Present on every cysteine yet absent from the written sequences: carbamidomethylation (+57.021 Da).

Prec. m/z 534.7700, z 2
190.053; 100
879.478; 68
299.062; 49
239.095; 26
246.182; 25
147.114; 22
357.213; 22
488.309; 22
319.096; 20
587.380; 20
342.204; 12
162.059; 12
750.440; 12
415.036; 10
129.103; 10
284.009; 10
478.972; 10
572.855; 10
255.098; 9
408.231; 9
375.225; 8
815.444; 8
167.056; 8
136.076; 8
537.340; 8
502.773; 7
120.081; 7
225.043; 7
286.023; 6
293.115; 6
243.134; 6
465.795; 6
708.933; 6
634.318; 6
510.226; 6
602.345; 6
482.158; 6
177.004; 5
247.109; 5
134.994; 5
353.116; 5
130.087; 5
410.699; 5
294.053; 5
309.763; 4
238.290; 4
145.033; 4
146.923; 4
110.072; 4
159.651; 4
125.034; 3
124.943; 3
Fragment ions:
  129.10 y1-18
  130.09 y1-17
  136.08 Imm-Y
  147.11 y1
  162.06 a1
  190.05 b1
  243.13 LE internal
  246.18 y2
  255.10 b2-64
  293.12 EY internal
  319.10 b2
  342.20 VLE internal
  357.21 y3-18
  375.23 y3
  482.16 b3
  488.31 y4
  502.77 prec-64^2+
  587.38 y5
  750.44 y6
  879.48 y7
Leading candidate: [Acetyl]-M[Oxidation]EYVLEVK, 0.99
Elemental formula: C48H77N9O16S
Calculated monoisotopic mass: 1067.5209 Da
Error: +4.3 ppm
Intensity explained: 61%
Bonds covered: 7 of 7
Measured neutral mass: 1067.525 Da

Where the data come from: Species of origin: Homo sapiens. Protein cleavage by trypsin. Fragmentation mode: HCD.